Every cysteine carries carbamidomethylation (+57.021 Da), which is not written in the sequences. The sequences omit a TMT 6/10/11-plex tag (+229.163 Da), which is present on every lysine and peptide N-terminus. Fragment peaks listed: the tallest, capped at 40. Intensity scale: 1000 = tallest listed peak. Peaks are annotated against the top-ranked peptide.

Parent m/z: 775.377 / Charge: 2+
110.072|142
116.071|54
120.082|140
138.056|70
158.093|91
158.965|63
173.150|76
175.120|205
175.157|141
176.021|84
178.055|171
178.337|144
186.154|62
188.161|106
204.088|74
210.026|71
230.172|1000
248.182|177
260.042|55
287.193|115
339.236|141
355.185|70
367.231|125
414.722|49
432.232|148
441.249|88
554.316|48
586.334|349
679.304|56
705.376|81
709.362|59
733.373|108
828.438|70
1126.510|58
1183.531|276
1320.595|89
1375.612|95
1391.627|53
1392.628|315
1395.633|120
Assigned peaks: {"whole tag": 230.172, "y15": 1183.531, "y1": 175.120, "H immonium": 110.072, "a1": 339.236, "F immonium": 120.082, "b1": 367.231, "y1-NH3": 158.093, "b7": 709.362, "y14": 1126.510}
Best candidate: HGGGGGGFGGGGFGSR (prob. 90%)
Modified residues: only the fixed ones
Formula: C63[13C]4H97N22[15N]O20
Monoisotopic mass: 1548.7385 Da
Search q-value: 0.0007
Neutral mass: 1548.739 Da

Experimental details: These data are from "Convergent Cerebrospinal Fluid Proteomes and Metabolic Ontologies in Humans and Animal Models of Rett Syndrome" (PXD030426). Species in the dataset: Homo sapiens and Rattus norvegicus. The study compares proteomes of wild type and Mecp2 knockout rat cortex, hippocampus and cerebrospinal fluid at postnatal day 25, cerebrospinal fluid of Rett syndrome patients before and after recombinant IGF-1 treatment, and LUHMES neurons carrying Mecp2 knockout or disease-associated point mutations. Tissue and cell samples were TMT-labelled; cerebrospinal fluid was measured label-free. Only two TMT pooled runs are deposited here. Peptides were generated by digestion with trypsin. Acquisition details: instrument Orbitrap Fusion Lumos, fragmentation HCD.